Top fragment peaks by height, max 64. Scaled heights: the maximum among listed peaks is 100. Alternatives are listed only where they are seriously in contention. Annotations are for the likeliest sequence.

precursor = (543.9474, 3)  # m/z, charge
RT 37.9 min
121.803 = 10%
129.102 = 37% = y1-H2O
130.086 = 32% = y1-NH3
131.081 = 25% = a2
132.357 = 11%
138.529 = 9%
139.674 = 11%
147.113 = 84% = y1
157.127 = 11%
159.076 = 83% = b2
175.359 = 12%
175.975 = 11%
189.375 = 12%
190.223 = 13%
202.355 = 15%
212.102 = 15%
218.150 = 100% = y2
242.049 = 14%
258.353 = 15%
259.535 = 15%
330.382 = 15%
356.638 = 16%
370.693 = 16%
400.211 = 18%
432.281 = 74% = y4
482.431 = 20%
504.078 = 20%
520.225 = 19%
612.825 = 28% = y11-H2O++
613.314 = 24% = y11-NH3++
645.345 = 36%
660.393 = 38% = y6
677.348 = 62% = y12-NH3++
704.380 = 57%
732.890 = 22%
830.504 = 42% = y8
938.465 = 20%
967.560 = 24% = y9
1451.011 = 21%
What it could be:
- TGTQQM[Oxidation]HGLLDTIAK: 99%
Modifications: oxidation on M6; Theoretical neutral mass: 1628.8192 Da; Mass error: +0.7 ppm; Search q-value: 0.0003; Source protein: NADH-quinone oxidoreductase subunit F (THSYN_09500, A0A2K8U6I0); Residues: 471-485; Protein's organism: Candidatus Thiodictyon; Neutral mass: 1628.820 Da

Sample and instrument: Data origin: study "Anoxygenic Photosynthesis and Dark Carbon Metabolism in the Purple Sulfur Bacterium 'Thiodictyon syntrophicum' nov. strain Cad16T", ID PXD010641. Sample from Candidatus Thiodictyon syntrophicum str. Cad16. Recorded for this sample: strain: Cad16T; genome: GCA_002813775.1; material: cells from in situ dialysis bag culture; medium: autotrophic Pfennig's medium II; setting: Lake Cadagno chemocline, in situ. Enzyme used for proteolysis: trypsin. Acquisition: HCD on Q Exactive.